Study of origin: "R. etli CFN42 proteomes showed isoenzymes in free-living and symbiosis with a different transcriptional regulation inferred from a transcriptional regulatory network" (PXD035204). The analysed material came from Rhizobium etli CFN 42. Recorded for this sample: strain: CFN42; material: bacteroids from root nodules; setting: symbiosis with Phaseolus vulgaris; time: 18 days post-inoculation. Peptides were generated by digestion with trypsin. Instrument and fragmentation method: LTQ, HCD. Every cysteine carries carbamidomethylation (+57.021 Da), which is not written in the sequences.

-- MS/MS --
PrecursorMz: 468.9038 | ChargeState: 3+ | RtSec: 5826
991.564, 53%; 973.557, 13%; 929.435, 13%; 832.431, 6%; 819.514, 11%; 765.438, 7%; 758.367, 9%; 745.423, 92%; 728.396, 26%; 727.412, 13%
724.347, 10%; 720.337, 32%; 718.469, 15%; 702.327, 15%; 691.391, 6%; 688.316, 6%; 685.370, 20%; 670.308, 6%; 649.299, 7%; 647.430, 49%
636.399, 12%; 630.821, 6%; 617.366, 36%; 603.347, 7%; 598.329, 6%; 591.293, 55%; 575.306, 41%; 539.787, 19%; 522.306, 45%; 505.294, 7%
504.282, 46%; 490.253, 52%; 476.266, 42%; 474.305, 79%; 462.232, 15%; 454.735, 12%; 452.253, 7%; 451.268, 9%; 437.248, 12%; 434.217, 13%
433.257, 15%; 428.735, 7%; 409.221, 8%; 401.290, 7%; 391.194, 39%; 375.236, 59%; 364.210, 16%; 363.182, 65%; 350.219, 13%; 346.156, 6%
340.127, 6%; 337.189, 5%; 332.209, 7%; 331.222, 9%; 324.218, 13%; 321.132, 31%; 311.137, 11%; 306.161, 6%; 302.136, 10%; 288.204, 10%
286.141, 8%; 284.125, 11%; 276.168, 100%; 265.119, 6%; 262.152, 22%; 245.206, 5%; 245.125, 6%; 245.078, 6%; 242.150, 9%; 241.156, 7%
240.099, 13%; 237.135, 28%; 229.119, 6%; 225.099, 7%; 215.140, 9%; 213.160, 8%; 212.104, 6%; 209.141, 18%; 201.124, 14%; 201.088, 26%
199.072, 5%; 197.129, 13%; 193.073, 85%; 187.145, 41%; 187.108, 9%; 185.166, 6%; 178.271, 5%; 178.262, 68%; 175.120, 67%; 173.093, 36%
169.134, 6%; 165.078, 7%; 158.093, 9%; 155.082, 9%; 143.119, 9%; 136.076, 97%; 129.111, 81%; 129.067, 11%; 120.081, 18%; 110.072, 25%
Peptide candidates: {"HVITAYEDLGMR": 0.99}
Mods: none; Chemical formula: C61H97N17O19S; Monoisotopic mass: 1403.6867 Da; Matched intensity: 27%; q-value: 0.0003; Neutral mass: 1403.690 Da; Order not fixed by the main ion series: H1-V2
Peak annotations: H immonium at 110.072; Y immonium at 136.076; y1-NH3+ at 158.093; y1+ at 175.120; a2+ at 209.141; b2+ at 237.135; internal-DLG at 286.141; y2+ at 306.161; b3-H2O+ at 332.209; y3-NH3+ at 346.156; b3+ at 350.219; y3+ at 363.182; b4-H2O+ at 433.257; b4+ at 451.268; y4+ at 476.266; b5+ at 522.306; y5+ at 591.293; b6+ at 685.370; y6-H2O+ at 702.327; y6+ at 720.337; b8+ at 929.435